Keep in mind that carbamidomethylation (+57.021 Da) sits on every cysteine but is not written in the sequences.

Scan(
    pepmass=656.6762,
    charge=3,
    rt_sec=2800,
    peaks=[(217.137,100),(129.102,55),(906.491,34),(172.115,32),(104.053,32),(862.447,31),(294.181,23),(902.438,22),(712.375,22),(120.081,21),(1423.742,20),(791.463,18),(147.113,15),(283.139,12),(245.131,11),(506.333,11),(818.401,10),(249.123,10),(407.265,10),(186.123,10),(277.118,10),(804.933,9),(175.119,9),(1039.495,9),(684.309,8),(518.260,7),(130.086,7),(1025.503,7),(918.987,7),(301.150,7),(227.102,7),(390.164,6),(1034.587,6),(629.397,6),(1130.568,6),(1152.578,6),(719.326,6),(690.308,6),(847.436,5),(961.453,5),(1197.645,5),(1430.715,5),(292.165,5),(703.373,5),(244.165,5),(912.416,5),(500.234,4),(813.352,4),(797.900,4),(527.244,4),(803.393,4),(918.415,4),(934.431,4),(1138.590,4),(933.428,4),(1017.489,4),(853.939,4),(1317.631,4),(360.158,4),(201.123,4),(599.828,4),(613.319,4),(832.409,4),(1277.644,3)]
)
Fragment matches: immonium M = 104.053, immonium F = 120.081, y1-H2O = 129.102, y1-NH3 = 130.086, y1 = 147.113, int GK = 186.123, a2 = 217.137, int PE = 227.102, b2 = 245.131, int YK = 292.165, y2 = 294.181, int DGK = 301.150, b3 = 360.158, int PEY = 390.164, y3 = 407.265, y4 = 506.333, int KPEY = 518.260, int PEYKN[+0.9840]G = 690.308, y12-H2O^2 = 703.373, y12^2 = 712.375, y7 = 791.463, y14^2 = 804.933, y15-NH3^2 = 853.939, y15^2 = 862.447, y8 = 906.491, y16^2 = 918.987, b8 = 934.431, y9 = 1034.587, y10 = 1197.645, y12 = 1423.742
First choice: MIDGKPEYKN[+0.9840]GLDVLFK
Probability correct: 0.99
Mods: deamidation on N10
Chemical formula: C90H142N20O27S
Precursor mass error: -0.3 ppm
Explained intensity: 68%
Protein: Mitochondrial 2-oxoglutarate/malate carrier protein (SLC25A11, Q02978)
Measured neutral mass: 1967.007 Da
Residues whose order the peaks leave open: G4-K5, P6-E7, G11-D13

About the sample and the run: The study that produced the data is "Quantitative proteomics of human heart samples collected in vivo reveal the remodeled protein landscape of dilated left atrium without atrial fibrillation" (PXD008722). This sample is of Homo sapiens origin. Experimental condition: material: right atrium biopsy; clinical group: mitral valve regurgitation; fraction: 2. Digest: trypsin. For these measurements the instrument was Q Exactive and fragmentation was done by HCD.